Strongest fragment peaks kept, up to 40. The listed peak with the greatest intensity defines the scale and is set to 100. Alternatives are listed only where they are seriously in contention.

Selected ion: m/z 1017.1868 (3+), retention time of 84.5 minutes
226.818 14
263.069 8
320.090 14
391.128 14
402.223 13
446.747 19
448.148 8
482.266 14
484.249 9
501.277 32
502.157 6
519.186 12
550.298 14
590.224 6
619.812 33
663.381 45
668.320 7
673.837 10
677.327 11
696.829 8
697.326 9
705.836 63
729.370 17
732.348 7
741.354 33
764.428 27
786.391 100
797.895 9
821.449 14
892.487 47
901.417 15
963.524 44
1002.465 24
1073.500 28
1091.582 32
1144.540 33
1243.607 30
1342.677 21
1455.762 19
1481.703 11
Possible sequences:
- (tmtpro)-NMITGAAQM(ox)DGAILVVAATDGPMPQTR (prob. 0.99)
Modified residues: a TMTpro tag on the N-terminus and oxidation on M9
Formula: C122[13C]7H218N34[15N]2O42S3
Cleavages seen: 18 of 26
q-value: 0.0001
Precursor neutral mass: 3048.539 Da
Labelled peaks:
- 263.07: internal M(ox)D
- 320.09: internal M(ox)DG
- 391.13: internal QM(ox)D
- 448.15: internal QM(ox)DG
- 484.25: y4-17
- 501.28: y4
- 550.30: b2
- 663.38: b3
- 729.37: y6
- 764.43: b4
- 786.39: y7
- 821.45: b5
- 892.49: b6
- 901.42: y8
- 963.52: b7
- 1002.47: y9
- 1073.50: y10
- 1091.58: b8
- 1144.54: y11
- 1243.61: y12
- 1342.68: y13
- 1455.76: y14
- 1481.70: b12

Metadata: Enzyme: trypsin. Instrument = Orbitrap Fusion Lumos.